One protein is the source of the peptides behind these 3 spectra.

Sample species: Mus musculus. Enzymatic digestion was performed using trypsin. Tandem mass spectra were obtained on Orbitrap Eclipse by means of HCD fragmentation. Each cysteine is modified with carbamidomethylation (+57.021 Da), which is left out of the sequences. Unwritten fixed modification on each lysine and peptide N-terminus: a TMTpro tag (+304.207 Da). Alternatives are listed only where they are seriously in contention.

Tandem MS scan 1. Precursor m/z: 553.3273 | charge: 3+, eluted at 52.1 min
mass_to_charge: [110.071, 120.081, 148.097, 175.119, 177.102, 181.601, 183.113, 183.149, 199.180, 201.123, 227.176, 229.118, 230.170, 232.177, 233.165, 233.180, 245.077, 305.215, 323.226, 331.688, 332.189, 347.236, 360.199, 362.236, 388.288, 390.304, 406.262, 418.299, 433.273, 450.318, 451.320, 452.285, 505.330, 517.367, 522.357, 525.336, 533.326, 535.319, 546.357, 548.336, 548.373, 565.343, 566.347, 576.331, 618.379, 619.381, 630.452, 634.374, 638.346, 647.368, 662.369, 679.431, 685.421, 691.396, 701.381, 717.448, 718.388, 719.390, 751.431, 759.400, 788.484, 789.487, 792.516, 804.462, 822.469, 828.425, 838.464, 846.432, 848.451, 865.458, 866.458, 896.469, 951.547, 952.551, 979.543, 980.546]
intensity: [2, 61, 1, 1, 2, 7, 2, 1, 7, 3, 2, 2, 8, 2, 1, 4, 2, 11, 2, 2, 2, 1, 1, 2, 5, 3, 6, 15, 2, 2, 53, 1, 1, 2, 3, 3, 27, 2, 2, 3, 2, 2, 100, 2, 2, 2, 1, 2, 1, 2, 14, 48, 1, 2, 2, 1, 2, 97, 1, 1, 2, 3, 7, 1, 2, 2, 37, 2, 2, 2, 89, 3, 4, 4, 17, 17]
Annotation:
y1	451.320
y2	566.347
y3	679.431
y4	792.516
b1	418.299
b2	533.326
b3	662.369
b4	719.390
b5	866.458
b6	979.543
y2-H2O	548.336
b4-H2O	701.381
b5-H2O	848.451
a1	390.304
a2	505.330
a3	634.374
a4	691.396
a5	838.464
a6	951.547
internal LL-CO	199.180
internal LD-CO	201.123
internal LL	227.176
internal LD	229.118
internal DE	245.077
immonium F	120.081
whole tag	305.215
a6 13C	952.551
b6 13C	980.546
Call: LDEGFLLDK
Confidence: very high, 99%

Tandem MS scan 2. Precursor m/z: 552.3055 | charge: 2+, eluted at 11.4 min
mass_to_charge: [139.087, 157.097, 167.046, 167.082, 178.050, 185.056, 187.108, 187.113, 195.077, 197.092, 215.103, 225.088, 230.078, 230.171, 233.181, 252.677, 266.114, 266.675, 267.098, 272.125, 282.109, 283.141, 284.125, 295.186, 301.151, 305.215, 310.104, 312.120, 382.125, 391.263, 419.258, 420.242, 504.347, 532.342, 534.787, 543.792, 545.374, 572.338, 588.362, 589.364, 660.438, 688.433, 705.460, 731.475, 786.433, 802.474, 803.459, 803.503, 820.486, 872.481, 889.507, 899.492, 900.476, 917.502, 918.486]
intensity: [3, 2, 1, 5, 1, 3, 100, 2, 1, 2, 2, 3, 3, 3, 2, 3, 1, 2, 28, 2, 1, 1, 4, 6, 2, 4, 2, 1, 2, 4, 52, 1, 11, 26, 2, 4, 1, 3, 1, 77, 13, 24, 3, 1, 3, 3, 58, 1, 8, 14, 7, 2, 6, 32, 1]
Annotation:
y2	187.108
y3	301.151
b1	419.258
b2	532.342
b3	589.364
b4	688.433
b5	803.459
b6	917.502
y3-H2O	283.141
y3-NH3	284.125
b3-NH3	572.338
b5-NH3	786.433
b6-H2O	899.492
b6-NH3	900.476
a1	391.263
a2	504.347
a4	660.438
a6	889.507
prec-NH3^2	543.792
internal GV	157.097
internal VD	215.103
internal DN	230.078
internal GVD	272.125
whole tag	305.215
Call: NIGVDNPA
Confidence: very high, 99%

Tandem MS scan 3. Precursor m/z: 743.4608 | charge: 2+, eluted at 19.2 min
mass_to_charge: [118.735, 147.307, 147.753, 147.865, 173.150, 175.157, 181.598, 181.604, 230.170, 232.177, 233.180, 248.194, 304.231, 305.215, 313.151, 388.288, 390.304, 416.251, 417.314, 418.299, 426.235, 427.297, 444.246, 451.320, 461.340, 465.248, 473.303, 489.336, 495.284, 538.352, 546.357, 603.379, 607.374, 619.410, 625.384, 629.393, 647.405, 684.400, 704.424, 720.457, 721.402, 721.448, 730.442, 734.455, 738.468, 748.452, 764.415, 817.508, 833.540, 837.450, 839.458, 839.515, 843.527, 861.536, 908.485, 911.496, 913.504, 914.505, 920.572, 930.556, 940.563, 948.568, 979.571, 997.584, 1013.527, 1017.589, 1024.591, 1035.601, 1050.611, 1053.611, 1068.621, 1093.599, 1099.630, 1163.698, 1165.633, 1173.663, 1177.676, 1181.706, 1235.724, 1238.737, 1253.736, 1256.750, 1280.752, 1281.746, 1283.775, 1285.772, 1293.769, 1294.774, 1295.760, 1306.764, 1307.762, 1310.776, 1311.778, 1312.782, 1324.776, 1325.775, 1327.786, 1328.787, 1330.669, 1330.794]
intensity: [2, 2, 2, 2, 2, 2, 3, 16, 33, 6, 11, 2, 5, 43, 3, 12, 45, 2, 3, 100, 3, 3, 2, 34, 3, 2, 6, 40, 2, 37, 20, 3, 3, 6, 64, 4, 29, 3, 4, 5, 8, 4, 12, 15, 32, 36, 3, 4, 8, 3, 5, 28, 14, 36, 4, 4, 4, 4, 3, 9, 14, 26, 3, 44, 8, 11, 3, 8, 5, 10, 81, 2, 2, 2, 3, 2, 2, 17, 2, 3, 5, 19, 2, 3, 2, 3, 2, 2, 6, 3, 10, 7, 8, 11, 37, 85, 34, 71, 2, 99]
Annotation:
y1	451.320
y2	538.352
y3	625.384
y4	738.468
y5	839.515
y6	940.563
y7	997.584
y8	1068.621
b1	418.299
b2	489.336
b3	546.357
b4	647.405
b5	748.452
b6	861.536
b7	948.568
b8	1035.601
y3-H2O	607.374
y4-H2O	720.457
y4-NH3	721.448
y7-H2O	979.571
y8-H2O	1050.611
b4-H2O	629.393
b5-H2O	730.442
b6-H2O	843.527
b7-H2O	930.556
b8-H2O	1017.589
a1	390.304
a2	461.340
a4	619.410
a6	833.540
a7	920.572
prec-H2O^2	734.455
whole tag	305.215
Call: IAGTTLSSK
Confidence: very high, 99%

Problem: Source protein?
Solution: T-complex protein 1 subunit beta (Cct2, P80314).

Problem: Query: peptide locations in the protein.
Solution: NIGVDNPA (73-80), IAGTTLSSK (162-170), LDEGFLLDK (214-222).

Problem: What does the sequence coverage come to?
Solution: Coverage: 26 of 535 residues, 5%.